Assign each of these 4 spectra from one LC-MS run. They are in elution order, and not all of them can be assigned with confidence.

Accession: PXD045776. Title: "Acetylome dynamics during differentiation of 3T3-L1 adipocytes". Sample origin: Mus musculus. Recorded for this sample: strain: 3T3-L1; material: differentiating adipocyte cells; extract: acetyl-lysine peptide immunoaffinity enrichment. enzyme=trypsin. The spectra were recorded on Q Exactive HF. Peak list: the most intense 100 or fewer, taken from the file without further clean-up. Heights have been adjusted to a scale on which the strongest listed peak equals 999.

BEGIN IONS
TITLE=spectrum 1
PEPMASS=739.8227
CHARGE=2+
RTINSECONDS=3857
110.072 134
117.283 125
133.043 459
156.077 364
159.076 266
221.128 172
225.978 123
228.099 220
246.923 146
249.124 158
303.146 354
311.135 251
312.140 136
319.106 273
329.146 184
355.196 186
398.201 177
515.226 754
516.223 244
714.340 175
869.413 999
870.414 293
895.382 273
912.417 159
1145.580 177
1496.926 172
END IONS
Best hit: TGC(cam)TFPEK(ac)PDFH picked at isotope +1 (low)
Assigned peaks: 110.072 imm(H) | 133.043 imm(C(cam)) | 156.077 y1 | 159.076 b2 | 303.146 y2 | 319.106 b3 | 515.226 y4

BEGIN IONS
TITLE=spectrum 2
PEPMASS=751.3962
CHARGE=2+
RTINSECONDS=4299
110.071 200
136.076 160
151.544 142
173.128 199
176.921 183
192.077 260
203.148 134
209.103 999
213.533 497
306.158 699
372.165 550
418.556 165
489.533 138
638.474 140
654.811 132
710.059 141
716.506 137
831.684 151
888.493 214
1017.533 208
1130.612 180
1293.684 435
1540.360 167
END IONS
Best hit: AHYLEK(ac)ALLDMR (fairly high)
Modifications: acetylation on K6; Explained intensity: 59%; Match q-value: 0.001; Residues whose order the peaks leave open: A1-H2, K6-D10, M11-R12
Assigned peaks: 110.071 imm(H) | 136.076 imm(Y) | 209.103 b2 | 306.158 y2 | 372.165 b3 | 888.493 y7 | 1017.533 y8 | 1130.612 y9 | 1293.684 y10

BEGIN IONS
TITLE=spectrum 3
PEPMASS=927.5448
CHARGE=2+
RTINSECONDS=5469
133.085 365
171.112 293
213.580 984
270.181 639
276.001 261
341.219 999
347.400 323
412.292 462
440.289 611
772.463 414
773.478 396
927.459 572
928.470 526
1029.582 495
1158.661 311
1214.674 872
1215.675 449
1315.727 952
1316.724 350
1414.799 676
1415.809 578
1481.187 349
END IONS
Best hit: GLVAVVTGGASGLGLATAK(prop)R (very low)
Assigned peaks: 171.112 b2 | 270.181 b3 | 341.219 b4 | 412.292 a5 | 440.289 b5 | 772.463 y7 | 1214.674 y13 | 1215.675 y13 13C | 1315.727 y14 | 1316.724 y14 13C | 1414.799 y15 | 1415.809 y15 13C

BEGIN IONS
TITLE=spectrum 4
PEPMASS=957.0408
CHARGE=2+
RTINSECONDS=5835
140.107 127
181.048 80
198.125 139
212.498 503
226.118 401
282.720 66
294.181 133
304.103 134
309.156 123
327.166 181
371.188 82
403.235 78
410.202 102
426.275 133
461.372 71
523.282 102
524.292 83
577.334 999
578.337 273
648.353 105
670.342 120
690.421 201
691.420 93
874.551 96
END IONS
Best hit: PQTTLEQLQK(prop)LPSVFK (low)
Assigned peaks: 198.125 a2 | 226.118 b2 | 294.181 y2 | 309.156 b3-H2O | 327.166 b3 | 410.202 b4-H2O | 523.282 b5-H2O | 577.334 y5 | 578.337 y5 13C | 670.342 b6 | 690.421 y6 | 691.420 y6 13C | 874.551 y7